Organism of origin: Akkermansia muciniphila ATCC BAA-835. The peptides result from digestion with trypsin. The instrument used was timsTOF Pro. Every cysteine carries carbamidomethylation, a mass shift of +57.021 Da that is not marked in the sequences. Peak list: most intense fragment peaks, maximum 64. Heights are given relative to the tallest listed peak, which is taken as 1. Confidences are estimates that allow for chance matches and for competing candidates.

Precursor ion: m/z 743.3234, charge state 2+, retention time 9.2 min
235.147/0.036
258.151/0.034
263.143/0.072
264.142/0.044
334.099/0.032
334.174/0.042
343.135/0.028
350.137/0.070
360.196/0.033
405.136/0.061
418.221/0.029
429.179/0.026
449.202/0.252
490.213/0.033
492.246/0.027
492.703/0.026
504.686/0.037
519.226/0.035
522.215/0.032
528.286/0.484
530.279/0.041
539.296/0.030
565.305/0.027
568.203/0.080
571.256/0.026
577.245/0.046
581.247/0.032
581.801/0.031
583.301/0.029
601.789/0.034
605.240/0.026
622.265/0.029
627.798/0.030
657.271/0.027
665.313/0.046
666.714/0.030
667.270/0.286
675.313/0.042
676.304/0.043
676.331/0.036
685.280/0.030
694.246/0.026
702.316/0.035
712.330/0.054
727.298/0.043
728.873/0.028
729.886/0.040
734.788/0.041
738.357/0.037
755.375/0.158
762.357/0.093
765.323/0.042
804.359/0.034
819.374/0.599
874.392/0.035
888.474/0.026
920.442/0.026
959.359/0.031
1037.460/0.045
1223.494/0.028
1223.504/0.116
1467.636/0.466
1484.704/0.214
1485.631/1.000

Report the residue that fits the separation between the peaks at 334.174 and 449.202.
They sit 115.028 apart, and that matches aspartate (D) (residue mass 115.027).

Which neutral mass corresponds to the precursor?
Take the m/z, subtract 1.00728, multiply what remains by 2, and you get 1484.632 Da.

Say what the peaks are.
360.196: y3
528.286: y5
675.313: y6
762.357: y7
819.374: y8
1037.460: y9
519.226: y9²⁺
1223.504: y11
263.143: b2
334.174: b3
449.202: b4
667.270: b5
755.375: y8-CH4SO
685.280: y12-NH3²⁺
235.147: a2
1485.631: p
405.136: int(ADW[Dioxidation])
568.203: int(YADW[Dioxidation])

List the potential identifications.
VYADW[Dioxidation]GSM[Oxidation]PANAR
Probability: 0.90

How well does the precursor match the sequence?
Theoretical m/z 743.3250; mass error -2.1 ppm.

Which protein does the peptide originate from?
Uncharacterized protein (Amuc_1656, B2UM31), residues 74 to 86.